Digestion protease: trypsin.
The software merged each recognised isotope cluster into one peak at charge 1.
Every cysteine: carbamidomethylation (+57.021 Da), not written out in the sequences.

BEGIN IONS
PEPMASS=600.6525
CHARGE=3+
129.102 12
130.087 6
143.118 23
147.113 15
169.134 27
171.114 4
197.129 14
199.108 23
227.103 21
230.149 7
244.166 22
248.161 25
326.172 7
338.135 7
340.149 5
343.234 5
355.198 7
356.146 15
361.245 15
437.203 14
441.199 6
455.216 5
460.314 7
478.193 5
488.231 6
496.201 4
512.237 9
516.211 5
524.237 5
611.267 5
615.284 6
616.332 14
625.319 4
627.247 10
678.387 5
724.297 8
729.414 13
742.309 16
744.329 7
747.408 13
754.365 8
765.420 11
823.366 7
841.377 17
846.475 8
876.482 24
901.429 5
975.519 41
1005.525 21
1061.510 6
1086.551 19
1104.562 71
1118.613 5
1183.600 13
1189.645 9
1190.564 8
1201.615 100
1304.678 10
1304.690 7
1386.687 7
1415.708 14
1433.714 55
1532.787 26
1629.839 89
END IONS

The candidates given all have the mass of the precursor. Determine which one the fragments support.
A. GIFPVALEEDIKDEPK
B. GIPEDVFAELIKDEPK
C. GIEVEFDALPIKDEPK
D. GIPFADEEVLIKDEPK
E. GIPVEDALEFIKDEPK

It's E: GIPVEDALEFIKDEPK. b and y ions with a match: 7 for A, 10 for B, 7 for C, 8 for D and 14 for E.

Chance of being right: 99%
Peak identities:
  129.102 y1-H2O
  130.087 y1-NH3
  143.118 a2
  147.113 y1
  171.114 b2
  244.166 y2
  326.172 internal PVE
  355.198 y3-H2O
  441.199 internal PVED
  488.231 y4
  512.237 internal PVEDA
  616.332 y5
  625.319 internal PVEDAL
  729.414 y6
  876.482 y7
  1005.525 y8
  1118.613 y9
  1189.645 y10
  1304.678 y11
  1415.708 y12-H2O
  1433.714 y12
  1532.787 y13
  1629.839 y14